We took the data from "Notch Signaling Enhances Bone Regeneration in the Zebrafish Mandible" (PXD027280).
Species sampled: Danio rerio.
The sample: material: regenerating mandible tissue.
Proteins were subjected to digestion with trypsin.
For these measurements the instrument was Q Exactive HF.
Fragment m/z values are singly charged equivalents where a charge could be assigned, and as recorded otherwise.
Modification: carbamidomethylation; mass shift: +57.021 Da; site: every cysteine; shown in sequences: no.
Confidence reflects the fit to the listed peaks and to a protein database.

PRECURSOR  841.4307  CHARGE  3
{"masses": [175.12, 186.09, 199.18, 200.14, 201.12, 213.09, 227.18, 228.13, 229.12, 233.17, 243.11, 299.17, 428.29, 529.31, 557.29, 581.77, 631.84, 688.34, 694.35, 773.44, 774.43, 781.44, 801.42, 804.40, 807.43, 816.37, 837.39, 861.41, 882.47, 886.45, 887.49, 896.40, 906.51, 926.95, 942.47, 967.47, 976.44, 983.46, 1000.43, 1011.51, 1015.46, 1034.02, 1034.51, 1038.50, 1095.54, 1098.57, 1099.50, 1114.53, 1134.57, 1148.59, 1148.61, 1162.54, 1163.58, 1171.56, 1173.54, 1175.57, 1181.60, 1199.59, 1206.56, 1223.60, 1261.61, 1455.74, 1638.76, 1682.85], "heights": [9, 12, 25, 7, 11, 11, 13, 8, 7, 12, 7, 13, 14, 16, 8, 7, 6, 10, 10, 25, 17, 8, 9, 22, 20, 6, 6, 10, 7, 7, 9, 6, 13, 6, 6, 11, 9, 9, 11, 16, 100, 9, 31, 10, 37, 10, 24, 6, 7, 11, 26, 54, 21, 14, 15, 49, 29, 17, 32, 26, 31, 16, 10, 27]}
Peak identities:
1015.46  y8+
1162.54  y9+
581.77  y9++
1261.61  y10+
229.12  b2+
694.35  b6+
807.43  b7+
906.51  b8+
1148.61  b10+
201.12  a2+
Hits:
1) IDTHNIIVNQLVFPDNERPCK (0.90)
Modifications: only the fixed ones
Formula: C110H176N32O34S
Cleavages seen: 8 of 20
Source protein: ATPase GET3 (get3, Q6IQE5)
Protein positions: 264-284
Taxon: Danio rerio
Residues the ladder does not order: I1-D2, T3-I6, N9-Q10, P14-K21